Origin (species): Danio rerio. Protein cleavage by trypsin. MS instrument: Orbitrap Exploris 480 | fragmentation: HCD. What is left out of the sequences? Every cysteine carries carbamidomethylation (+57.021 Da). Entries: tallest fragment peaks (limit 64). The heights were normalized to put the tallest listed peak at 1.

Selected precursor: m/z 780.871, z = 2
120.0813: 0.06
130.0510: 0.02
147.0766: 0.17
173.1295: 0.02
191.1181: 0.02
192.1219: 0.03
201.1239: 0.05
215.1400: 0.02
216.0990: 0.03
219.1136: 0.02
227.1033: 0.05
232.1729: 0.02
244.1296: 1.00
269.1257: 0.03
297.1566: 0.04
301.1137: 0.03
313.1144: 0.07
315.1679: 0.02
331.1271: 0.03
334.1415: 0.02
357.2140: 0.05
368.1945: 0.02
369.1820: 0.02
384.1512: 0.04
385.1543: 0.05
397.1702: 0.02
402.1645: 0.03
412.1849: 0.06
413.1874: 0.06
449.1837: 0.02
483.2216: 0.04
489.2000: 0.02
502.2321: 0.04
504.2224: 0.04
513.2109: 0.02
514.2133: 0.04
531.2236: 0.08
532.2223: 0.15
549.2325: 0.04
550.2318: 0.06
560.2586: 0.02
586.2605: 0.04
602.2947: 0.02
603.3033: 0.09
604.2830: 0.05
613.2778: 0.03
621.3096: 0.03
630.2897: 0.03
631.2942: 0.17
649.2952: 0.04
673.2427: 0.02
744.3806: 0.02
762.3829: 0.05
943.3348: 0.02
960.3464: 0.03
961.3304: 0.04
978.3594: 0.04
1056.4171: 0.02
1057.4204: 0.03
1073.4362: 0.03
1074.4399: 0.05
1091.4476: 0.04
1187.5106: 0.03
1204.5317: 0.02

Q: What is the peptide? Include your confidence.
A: NTSDANSCQIIIPQ, probability 0.98

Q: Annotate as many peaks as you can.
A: y2 244.1296, y1 147.0766, y2-17 227.1033, y3 357.2140, b9 978.3594, b10 1091.4476, b9-17 961.3304, b2 216.0990, b10-18 1073.4362, int(DAN) 301.1137, b11-17 1187.5106, b9-18 960.3464, y1-17 130.0510, b5 489.2000, b11 1204.5317, b7-17 673.2427